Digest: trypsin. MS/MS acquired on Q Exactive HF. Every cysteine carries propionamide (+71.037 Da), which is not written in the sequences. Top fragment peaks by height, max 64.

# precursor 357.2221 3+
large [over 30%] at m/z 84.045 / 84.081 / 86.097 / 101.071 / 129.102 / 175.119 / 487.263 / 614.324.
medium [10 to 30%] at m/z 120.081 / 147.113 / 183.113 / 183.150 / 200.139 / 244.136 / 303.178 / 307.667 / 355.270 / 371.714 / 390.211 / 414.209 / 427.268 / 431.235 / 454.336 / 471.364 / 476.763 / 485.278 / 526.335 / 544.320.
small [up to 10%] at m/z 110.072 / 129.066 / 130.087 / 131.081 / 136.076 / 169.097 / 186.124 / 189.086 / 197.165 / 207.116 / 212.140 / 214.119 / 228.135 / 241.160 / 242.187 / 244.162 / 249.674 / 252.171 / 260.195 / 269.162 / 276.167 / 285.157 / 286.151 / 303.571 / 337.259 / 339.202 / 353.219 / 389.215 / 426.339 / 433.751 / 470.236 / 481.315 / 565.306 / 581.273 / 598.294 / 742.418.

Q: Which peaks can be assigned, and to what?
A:
84.045 → Q-NH3 immonium
84.081 → K-NH3 immonium
86.097 → L/I immonium
101.071 → Q immonium
175.119 → y1
242.187 → b2
285.157 → int QGV
286.151 → y2-NH3
303.178 → y2
353.219 → b3-NH3
414.209 → y3-NH3
427.268 → b4
431.235 → y3
526.335 → b5
544.320 → y4

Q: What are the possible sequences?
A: KLQGVLQQR
Posterior probability: 0.99

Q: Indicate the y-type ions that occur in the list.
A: y1, y2, y3 and y4.

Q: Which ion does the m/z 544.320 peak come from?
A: m/z 544.320 corresponds to y4, i.e. the last 4 residues (LQQR), charge 1+.

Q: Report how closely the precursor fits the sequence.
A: The expected m/z is 357.2207, making the error +3.8 ppm.